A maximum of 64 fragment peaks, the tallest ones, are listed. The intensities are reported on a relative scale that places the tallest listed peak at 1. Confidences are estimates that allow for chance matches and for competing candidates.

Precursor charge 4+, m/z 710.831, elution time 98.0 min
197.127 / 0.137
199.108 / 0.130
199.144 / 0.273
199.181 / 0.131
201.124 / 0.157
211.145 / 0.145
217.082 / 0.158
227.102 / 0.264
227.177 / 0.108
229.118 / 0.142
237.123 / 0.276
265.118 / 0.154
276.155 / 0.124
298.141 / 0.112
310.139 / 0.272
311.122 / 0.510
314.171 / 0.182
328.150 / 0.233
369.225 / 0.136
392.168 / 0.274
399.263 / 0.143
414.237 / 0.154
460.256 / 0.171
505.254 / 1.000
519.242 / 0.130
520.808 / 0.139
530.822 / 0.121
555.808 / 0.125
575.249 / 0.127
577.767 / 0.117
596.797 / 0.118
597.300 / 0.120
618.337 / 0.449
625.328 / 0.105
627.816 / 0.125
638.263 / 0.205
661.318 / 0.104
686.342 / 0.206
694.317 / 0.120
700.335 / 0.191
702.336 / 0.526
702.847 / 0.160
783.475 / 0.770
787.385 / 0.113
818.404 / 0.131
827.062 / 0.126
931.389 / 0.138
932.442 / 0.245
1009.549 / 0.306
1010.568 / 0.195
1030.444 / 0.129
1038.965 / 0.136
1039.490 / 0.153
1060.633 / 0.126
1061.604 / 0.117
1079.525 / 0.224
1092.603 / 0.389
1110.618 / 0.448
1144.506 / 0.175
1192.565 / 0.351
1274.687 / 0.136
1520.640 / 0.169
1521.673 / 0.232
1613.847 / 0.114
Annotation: y4 505.254; y5 618.337; y10 1192.565; y3 392.168; b12 1520.640; b2 217.082; y10++ M+1 597.300; y10++ 596.797
Assignment: DTEQYEHEDFLIKPTDNFIIC(cam)GR
Probability correct: 90%
Matched intensity: 20% | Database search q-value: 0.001 | Precursor neutral mass: 2839.295 Da | Order not fixed by the main ion series: D1-T2, E3-I12, P14-F18, C21-R23

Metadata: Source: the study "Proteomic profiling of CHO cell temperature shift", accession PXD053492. Species of origin: Cricetulus griseus. Sample details: strain: CHO-K1 (monoclonal antibody producing); material: cells; medium: SFM-II; treatment: 37 °C (no shift). Digestion of the proteins employed trypsin. MS2 spectra: HCD, acquired on Orbitrap Eclipse.